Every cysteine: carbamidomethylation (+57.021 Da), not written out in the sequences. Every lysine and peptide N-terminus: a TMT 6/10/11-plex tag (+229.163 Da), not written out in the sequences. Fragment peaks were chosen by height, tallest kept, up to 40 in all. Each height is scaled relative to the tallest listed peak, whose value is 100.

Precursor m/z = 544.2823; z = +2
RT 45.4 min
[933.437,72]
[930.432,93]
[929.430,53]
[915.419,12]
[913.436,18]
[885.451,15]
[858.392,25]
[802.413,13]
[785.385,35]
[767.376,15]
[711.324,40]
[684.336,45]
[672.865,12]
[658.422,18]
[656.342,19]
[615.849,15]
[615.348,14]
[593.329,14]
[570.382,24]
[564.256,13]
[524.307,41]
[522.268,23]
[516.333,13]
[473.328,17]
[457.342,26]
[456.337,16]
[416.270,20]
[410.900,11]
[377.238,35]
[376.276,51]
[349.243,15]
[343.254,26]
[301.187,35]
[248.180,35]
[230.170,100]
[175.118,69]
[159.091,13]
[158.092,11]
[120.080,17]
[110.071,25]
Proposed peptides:
#1 FFCTAGR | 98%
Mods: only the fixed ones | Error: +1.6 ppm | Share of listed intensity explained: 42% | Backbone bonds with an ion: 5 of 6 | Taxon: Felis catus
Fragment ions: 120.08 = Imm-F | 158.09 = y1-NH3 | 175.12 = y1 | 230.17 = intact tag | 349.24 = a1 | 377.24 = b1 | 524.31 = b2 | 564.26 = y5 | 656.34 = a3 | 684.34 = b3 | 711.32 = y6 | 767.38 = b4-H2O | 785.39 = b4 | 885.45 = a6 | 913.44 = b6

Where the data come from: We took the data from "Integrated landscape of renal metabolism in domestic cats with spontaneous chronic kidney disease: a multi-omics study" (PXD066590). Source species: Felis catus. Conditions of this sample: material: kidney medulla. Proteins were cut into peptides with trypsin. Instrument | Orbitrap Fusion Lumos.